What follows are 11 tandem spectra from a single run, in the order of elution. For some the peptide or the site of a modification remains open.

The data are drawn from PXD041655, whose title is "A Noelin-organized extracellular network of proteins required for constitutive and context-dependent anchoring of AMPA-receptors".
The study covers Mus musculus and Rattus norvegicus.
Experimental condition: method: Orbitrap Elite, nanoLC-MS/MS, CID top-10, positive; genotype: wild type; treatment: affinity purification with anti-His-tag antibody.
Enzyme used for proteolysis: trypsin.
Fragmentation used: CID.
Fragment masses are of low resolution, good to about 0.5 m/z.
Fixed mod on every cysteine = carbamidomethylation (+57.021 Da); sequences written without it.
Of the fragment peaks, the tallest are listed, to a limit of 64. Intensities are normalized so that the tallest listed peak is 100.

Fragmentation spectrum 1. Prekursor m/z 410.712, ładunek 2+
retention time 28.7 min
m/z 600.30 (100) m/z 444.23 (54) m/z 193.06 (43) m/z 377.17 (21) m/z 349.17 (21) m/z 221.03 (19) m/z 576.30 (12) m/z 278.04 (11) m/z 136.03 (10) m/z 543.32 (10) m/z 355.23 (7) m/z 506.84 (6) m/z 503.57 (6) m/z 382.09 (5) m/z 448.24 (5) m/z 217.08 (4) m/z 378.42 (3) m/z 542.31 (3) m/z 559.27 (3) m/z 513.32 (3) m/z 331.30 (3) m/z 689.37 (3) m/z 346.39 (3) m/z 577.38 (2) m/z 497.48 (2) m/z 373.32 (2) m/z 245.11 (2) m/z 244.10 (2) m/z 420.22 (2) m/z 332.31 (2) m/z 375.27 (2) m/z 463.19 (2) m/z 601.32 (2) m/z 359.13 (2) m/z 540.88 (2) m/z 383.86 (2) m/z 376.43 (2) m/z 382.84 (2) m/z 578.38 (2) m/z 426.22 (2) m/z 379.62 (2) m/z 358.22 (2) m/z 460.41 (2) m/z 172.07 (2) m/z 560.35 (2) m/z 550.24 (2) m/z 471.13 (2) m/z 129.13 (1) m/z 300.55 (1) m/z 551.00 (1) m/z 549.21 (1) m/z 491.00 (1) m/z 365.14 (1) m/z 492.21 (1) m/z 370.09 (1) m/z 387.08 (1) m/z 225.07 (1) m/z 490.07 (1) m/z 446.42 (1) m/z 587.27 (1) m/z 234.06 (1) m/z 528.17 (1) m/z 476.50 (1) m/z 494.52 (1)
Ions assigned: 136.03: Y immonium | 193.06: a2 | 221.03: b2 | 244.10: y2 | 278.04: b3 | 349.17: a4 | 355.23: y3-18 | 377.17: b4 | 420.22: a5 | 444.23: y4 | 448.24: b5 | 543.32: y5 | 559.27: b6-18 | 600.30: y6 | 601.32: y6 M+1
Sequences that fit:
1) GYGVAT(fo)PK, 90%
Monoisotopic mass: 819.4127 Da
Stretches of unproven order: G1-Y2, P7-K8

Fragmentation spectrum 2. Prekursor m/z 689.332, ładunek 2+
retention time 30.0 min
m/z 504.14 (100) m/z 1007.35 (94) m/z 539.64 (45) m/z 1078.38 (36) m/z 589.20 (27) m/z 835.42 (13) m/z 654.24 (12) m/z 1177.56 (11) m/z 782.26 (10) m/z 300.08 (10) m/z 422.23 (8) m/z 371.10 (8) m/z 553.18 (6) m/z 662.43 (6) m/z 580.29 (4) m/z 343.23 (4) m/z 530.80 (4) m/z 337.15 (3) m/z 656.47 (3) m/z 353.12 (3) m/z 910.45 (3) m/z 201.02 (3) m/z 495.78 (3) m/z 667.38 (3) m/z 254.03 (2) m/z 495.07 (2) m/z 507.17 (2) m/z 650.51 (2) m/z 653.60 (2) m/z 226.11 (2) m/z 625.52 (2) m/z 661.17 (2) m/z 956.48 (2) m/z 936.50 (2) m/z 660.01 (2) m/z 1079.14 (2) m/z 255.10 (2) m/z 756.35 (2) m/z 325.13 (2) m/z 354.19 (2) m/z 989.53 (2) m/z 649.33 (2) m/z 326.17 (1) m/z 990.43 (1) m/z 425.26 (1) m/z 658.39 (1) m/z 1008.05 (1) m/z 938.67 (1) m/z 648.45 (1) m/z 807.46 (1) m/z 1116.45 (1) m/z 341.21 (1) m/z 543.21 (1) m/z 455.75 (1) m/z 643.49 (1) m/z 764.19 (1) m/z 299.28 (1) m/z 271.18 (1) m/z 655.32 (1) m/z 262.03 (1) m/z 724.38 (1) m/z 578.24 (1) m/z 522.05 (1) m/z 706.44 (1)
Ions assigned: 201.02: b2 | 300.08: b3 | 343.23: a4 | 353.12: b4-18 | 371.10: b4 | 422.23: y3 | 504.14: y8(2+) | 530.80: y9-18(2+) | 539.64: y9(2+) | 553.18: y4 | 580.29: y10-18(2+) | 589.20: y10(2+) | 654.24: y5 | 655.32: y5 M+1 | 782.26: y6 | 910.45: y7 | 1007.35: y8 | 1078.38: y9 | 1177.56: y10
Sequences that fit:
1) TVVAPQQTMCSR, 99%
Monoisotopic mass: 1376.6541 Da
Stretches of unproven order: T1-V2, C10-R12

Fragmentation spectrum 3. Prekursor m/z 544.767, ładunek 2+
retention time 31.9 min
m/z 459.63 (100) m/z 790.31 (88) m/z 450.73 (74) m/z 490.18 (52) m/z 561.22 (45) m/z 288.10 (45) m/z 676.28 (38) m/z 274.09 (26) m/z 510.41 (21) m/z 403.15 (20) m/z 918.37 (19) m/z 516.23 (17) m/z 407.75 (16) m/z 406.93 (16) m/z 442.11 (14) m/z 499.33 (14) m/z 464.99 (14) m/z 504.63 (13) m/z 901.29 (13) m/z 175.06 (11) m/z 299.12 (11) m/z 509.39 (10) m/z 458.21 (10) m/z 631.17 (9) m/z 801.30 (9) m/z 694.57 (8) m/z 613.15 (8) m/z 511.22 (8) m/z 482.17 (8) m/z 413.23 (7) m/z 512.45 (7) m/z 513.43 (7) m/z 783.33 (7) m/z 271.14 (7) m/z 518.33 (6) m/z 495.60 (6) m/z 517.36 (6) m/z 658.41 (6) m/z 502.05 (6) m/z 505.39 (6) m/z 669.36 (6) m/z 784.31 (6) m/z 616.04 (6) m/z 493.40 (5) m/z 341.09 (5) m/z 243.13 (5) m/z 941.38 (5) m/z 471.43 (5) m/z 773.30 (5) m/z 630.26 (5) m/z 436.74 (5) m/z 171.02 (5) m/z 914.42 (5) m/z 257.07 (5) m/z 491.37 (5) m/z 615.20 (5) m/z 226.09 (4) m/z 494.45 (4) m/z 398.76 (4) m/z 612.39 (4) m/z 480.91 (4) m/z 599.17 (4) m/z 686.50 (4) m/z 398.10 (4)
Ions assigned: 171.02: b2 | 175.06: y1 | 288.10: y2 | 299.12: b3 | 403.15: y3 | 413.23: b4 | 450.73: y8-18(2+) | 459.63: y8(2+) | 490.18: y4 | 491.37: y4 M+1 | 516.23: y9(2+) | 561.22: y5 | 599.17: b6 | 676.28: y6 | 783.33: b8-18 | 790.31: y7 | 801.30: b8 | 901.29: y8-17 | 914.42: b9 | 918.37: y8
Sequences that fit:
1) GLQNS(fo)ASDLR, 90%
Monoisotopic mass: 1087.5258 Da
Stretches of unproven order: none

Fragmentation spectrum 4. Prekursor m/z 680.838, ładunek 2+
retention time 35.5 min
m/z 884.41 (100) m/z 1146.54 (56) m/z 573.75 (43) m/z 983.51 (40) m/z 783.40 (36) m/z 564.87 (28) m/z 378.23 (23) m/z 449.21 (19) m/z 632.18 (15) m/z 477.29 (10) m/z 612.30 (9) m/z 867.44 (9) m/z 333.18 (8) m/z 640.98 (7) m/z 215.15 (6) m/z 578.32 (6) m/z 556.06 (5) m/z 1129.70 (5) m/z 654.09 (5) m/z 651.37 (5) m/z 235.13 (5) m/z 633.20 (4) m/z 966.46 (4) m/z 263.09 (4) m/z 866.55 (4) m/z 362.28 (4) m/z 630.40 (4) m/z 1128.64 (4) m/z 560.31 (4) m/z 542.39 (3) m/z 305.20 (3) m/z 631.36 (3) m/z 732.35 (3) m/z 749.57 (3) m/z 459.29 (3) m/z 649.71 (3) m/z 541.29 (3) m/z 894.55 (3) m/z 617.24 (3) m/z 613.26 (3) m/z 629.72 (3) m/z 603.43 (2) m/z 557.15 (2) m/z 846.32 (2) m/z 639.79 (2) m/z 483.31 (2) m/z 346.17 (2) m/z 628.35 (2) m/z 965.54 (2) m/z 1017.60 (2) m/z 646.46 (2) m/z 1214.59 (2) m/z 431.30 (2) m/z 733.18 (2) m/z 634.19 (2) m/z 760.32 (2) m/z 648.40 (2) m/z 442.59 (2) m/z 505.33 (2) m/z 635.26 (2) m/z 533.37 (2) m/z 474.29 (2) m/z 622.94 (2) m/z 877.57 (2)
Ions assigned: 215.15: b2 | 305.20: y3 | 362.28: y4 | 378.23: b3 | 431.30: y5-18 | 449.21: y5 | 459.29: b4-18 | 477.29: b4 | 560.31: b5-18 | 564.87: y11-18(2+) | 573.75: y11(2+) | 578.32: b5 | 612.30: y6 | 613.26: y6 M+1 | 630.40: y12(2+) | 651.37: y7-18 | 732.35: b7-17 | 783.40: y8 | 867.44: y9-17 | 884.41: y9 | 894.55: b8-18 | 965.54: y10-18 | 966.46: y10-17 | 983.51: y10 | 1128.64: y11-18 | 1146.54: y11 | 1214.59: b12
Sequences that fit:
1) TLYVTNGYSGGTK, 99%
Monoisotopic mass: 1359.6670 Da
Stretches of unproven order: N6-G7, G11-T12

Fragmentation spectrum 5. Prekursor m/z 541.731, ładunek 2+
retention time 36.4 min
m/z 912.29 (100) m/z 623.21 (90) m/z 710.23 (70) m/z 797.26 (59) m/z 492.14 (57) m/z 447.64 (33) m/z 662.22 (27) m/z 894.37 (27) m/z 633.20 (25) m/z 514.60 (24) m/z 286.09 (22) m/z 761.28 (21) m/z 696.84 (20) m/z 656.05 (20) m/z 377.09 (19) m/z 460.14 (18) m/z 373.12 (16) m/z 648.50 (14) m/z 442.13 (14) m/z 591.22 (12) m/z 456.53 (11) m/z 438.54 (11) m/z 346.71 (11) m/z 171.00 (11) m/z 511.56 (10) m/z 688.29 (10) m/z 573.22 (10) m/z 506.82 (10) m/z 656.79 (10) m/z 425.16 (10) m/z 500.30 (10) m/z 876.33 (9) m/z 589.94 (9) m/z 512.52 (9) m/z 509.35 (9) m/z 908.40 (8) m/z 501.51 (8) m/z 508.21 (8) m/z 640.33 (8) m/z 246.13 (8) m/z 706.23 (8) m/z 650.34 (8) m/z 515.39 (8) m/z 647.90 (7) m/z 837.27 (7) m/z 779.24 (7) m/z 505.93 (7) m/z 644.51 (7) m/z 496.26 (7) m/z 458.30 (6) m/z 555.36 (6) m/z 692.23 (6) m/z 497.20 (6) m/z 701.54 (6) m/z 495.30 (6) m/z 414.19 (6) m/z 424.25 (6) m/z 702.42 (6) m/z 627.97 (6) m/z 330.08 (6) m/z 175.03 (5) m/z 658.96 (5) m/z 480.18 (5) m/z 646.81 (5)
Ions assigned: 171.00: b2 | 175.03: y1 | 246.13: y2 | 286.09: b3 | 373.12: b4 | 377.09: y3 | 442.13: b5-18 | 447.64: y8-18(2+) | 460.14: b5 | 492.14: y4 | 573.22: b6-18 | 591.22: b6 | 623.21: y5 | 688.29: b7-18 | 692.23: y6-18 | 706.23: b7 | 710.23: y6 | 779.24: y7-18 | 797.26: y7 | 837.27: b8 | 908.40: b9 | 912.29: y8
Sequences that fit:
1) GLN(deam)SSMDMAR, 99%
Monoisotopic mass: 1081.4532 Da
Stretches of unproven order: G1-L2

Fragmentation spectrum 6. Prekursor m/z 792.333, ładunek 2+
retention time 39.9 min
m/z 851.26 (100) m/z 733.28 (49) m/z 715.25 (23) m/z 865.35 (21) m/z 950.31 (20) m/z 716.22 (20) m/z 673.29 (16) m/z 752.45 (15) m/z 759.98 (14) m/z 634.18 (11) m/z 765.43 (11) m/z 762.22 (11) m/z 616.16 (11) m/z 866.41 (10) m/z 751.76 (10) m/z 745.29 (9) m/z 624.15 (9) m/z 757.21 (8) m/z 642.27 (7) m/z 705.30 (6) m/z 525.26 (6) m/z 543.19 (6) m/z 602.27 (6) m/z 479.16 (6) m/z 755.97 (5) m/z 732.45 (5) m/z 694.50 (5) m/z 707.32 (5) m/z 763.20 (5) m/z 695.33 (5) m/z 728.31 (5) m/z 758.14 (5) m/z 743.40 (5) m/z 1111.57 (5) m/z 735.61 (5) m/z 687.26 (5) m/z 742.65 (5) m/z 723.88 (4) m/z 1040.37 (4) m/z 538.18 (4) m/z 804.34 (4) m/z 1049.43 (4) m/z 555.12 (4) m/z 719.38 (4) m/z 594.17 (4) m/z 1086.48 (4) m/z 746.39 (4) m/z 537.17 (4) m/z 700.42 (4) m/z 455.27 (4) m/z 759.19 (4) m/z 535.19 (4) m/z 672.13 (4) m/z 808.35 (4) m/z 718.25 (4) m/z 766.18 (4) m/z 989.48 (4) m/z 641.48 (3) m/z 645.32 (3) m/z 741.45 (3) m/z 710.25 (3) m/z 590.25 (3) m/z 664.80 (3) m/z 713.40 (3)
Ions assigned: 535.19: b4 | 537.17: y4-18 | 538.18: y4-17 | 555.12: y4 | 616.16: b5-18 | 634.18: b5 | 715.25: b6-18 | 733.28: b6 | 762.22: y6-18 | 804.34: b7 | 851.26: y7 | 950.31: y8 | 1049.43: y9
Sequences that fit:
1) CICTVVAPQQTM(ox)C, 70%

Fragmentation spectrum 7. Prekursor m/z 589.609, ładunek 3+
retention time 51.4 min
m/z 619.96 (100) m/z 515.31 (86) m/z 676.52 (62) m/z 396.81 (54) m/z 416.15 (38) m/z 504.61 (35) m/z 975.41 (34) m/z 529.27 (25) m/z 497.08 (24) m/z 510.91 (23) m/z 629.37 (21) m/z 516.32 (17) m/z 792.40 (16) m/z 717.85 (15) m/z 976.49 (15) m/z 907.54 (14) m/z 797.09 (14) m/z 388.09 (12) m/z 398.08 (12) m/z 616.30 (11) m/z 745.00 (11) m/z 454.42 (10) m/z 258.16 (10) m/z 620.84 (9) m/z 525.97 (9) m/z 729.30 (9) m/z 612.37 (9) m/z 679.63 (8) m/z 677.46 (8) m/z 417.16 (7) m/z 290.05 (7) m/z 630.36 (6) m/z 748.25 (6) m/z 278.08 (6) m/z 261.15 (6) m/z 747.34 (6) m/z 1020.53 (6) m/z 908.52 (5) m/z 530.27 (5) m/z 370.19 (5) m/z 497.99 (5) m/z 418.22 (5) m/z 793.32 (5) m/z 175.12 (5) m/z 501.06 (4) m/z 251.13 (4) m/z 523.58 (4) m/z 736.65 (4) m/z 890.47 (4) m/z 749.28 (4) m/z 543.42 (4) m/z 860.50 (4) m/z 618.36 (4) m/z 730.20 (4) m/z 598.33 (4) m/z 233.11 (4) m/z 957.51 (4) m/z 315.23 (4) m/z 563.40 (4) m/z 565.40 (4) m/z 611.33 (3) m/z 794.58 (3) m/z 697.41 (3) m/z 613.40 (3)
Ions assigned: 175.12: y1 | 251.13: a2 | 258.16: y4(2+) | 261.15: b2-18 | 315.23: y5(2+) | 388.09: a3 | 396.81: y6(2+) | 398.08: b3-18 | 416.15: b3 | 417.16: b3 M+1 | 454.42: y7(2+) | 497.08: y12(3+) | 510.91: y8(2+) | 515.31: y4 | 516.32: y4 M+1 | 529.27: b4 | 530.27: b4 M+1 | 598.33: b5-18 | 612.37: y5-17 | 613.40: y5-17 M+1 | 616.30: b5 | 619.96: y10(2+) | 629.37: y5 | 630.36: y5 M+1 | 676.52: y11(2+) | 729.30: b6-18 | 730.20: b6-18 M+1 | 745.00: y12(2+) | 747.34: b6 | 792.40: y6 | 793.32: y6 M+1 | 797.09: b13(2+) | 860.50: b7 | 907.54: y7 | 908.52: y7 M+1 | 975.41: b8 | 976.49: b8 M+1 | 1020.53: y8
Sequences that fit:
1) (fo)-YSHISMLDYNPKDR, 80%
2) YS(fo)HISMLDYNPKDR, 5%
These differ only in where the modification sits.

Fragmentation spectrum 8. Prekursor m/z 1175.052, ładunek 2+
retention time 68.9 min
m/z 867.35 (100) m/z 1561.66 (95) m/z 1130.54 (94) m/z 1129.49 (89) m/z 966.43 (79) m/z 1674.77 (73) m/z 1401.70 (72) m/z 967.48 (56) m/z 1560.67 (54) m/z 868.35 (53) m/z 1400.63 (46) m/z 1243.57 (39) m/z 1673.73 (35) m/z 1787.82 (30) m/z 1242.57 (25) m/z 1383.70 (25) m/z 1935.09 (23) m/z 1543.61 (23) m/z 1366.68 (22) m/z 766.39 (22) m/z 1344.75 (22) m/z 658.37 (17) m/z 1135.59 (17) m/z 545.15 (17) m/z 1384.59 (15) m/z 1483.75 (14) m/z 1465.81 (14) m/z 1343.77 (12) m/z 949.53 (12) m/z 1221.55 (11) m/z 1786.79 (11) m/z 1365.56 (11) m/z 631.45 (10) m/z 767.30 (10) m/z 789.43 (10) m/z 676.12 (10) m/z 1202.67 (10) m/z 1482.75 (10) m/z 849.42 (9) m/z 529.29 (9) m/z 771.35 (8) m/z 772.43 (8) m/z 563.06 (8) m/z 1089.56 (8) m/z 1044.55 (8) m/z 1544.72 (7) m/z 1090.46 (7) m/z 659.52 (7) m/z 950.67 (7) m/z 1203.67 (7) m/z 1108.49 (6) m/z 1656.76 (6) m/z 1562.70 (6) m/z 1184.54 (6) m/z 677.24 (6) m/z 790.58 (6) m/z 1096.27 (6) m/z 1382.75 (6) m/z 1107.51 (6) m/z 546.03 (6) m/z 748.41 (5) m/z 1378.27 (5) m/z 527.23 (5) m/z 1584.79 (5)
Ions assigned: nothing assigned
Sequences that fit: unknown

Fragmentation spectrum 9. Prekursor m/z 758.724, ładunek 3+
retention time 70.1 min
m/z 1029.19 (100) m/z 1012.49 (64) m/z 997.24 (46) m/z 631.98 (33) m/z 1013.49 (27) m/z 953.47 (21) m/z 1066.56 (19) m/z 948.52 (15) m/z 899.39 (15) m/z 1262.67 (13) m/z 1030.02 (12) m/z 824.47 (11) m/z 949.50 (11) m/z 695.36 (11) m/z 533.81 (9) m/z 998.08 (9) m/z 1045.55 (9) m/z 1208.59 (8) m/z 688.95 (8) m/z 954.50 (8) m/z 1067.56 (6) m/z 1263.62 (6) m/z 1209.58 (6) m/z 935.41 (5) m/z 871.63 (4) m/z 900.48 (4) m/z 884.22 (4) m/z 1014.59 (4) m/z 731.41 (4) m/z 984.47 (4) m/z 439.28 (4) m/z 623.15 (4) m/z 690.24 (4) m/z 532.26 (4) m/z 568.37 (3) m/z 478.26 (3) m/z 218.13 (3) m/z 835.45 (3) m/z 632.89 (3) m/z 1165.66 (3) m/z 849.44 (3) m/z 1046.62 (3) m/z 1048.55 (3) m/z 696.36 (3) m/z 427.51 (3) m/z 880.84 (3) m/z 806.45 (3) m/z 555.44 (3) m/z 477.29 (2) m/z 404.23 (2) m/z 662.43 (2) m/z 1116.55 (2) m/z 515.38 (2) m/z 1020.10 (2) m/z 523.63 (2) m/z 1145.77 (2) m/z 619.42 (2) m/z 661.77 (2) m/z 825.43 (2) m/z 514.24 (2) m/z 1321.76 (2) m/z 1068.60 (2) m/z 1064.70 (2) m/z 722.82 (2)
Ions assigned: 218.13: y2 | 404.23: y4 | 477.29: y8(2+) | 532.26: y5 | 533.81: y9(2+) | 555.44: b9(2+) | 631.98: y11(2+) | 695.36: y6 | 696.36: y6 M+1 | 806.45: y7-18 | 824.47: y7 | 825.43: y7 M+1 | 871.63: y15(2+) | 899.39: b7 | 900.48: b7 M+1 | 935.41: y8-18 | 953.47: y8 | 954.50: y8 M+1 | 1012.49: b8 | 1013.49: b8 M+1 | 1020.10: b17-18(2+) | 1029.19: b17(2+) | 1048.55: y9-18 | 1066.56: y9 | 1067.56: y9 M+1 | 1165.66: y10 | 1208.59: b10 | 1209.58: b10 M+1 | 1262.67: y11 | 1263.62: y11 M+1 | 1321.76: b11
Sequences that fit:
1) (fo)-M(ox)DELRPLIPVLEEYKADAK, 85%
Monoisotopic mass: 2273.1613 Da
Stretches of unproven order: M1-L4, R5-L7, A16-D17, A18-K19

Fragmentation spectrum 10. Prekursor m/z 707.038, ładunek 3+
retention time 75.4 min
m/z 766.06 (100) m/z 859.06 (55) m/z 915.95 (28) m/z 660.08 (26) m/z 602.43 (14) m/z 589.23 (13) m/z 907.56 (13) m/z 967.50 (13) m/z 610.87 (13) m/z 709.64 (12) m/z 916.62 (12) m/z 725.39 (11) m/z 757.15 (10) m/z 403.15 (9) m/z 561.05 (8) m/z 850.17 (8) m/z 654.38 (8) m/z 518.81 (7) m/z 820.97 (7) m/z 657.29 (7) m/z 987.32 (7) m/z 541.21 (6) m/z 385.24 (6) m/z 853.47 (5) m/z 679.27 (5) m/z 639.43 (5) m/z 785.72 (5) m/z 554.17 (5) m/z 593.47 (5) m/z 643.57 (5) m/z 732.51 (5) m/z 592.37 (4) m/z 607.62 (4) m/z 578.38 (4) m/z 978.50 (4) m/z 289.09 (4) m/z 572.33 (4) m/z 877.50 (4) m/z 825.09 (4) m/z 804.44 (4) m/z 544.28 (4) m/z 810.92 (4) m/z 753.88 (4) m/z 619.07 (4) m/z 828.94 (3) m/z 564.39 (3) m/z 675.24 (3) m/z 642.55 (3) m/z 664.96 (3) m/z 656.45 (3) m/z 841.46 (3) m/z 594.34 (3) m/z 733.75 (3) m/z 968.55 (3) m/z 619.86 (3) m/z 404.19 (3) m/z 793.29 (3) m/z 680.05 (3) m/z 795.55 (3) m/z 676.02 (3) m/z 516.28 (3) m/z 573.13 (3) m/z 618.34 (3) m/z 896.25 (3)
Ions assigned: 289.09: b2 | 403.15: b3 | 541.21: y5 | 589.23: b4 | 602.43: y11(2+) | 654.38: y6 | 660.08: y12(2+) or y17(3+) | 709.64: y13(2+) | 725.39: y7 | 766.06: y14(2+) | 853.47: y8 | 859.06: y15(2+) | 915.95: y16(2+) | 967.50: y9 | 968.55: y9 M+1
Sequences that fit:
1) (fo)-LFNWIVDHVNQALHSAVK, 85%
Monoisotopic mass: 2118.1011 Da
Protein match: Unconventional myosin-Va (Myo5a, Q99104)
Protein positions: 411-428
Species: Mus musculus
Stretches of unproven order: L1-F2, V6-D7, H8-V9, H14-K18

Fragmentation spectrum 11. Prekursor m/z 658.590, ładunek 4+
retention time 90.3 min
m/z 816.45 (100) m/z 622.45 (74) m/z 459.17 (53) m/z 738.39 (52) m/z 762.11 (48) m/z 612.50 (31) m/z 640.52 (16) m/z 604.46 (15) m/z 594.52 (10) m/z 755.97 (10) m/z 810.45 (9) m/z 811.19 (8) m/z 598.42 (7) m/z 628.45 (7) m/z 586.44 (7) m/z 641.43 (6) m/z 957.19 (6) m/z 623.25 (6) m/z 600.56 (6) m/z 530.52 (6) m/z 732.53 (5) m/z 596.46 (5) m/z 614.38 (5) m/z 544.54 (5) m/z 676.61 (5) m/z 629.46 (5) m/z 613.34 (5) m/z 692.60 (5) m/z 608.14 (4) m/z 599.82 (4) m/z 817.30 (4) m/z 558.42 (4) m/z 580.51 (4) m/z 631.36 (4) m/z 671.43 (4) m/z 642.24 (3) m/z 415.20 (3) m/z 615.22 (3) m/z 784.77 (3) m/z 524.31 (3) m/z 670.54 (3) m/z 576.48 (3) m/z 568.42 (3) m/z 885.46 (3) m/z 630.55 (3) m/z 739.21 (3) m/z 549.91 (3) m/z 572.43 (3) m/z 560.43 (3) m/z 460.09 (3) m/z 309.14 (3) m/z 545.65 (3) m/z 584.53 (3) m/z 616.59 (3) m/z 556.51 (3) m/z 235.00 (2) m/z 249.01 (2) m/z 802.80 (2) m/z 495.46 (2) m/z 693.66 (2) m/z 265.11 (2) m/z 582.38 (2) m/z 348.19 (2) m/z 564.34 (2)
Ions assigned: 348.19: b3 | 459.17: y11(3+) | 524.31: y4 | 671.43: y5 | 738.39: y12(2+) | 762.11: y19(3+) | 810.45: y20-18(3+) | 816.45: y20(3+) or b7-18 | 885.46: y7
Sequences that fit:
1) ALYAWNN(deam)GHQTLYNVTLFHVIR, 85%
2) ALYAWNNGHQ(deam)TLYNVTLFHVIR, 10%
These differ only in where the modification sits.
Monoisotopic mass: 2630.3394 Da
Stretches of unproven order: A1-Y3, A4-Q10, L12-V15, T16-L17, H19-R22